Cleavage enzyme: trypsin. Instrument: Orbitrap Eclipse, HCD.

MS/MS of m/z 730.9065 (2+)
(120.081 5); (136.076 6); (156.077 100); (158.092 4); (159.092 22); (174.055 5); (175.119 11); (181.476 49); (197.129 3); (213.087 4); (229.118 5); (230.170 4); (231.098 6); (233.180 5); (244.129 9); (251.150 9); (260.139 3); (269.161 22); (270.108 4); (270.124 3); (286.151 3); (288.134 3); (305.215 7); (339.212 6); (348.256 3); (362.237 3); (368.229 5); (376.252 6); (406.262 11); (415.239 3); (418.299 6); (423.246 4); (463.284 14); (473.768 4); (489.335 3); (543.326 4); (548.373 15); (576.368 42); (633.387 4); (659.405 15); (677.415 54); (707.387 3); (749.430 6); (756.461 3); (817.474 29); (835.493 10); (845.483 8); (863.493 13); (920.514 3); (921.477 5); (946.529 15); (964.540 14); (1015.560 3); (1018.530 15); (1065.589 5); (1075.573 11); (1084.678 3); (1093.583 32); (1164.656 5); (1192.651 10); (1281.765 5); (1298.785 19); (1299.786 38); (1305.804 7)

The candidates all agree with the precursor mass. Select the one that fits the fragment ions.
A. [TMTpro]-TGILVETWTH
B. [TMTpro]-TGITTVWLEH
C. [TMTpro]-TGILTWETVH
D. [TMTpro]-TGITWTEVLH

Option D: [TMTpro]-TGITWTEVLH.

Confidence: firm, 99%
Fragment matches:
156.077  y1
269.161  y2
368.229  y3
406.262  b1
463.284  b2
576.368  b3
677.415  b4
863.493  b5
964.540  b6
1093.583  b7
1192.651  b8
251.150  y2-H2O
659.405  b4-H2O
845.483  b5-H2O
946.529  b6-H2O
1075.573  b7-H2O
548.373  a3
1065.589  a7
1164.656  a8
213.087  int TE-H2O
229.118  int EV
231.098  int TE
260.139  int TW-CO
270.124  int TW-H2O
288.134  int TW
159.092  immonium W
305.215  cleaved tag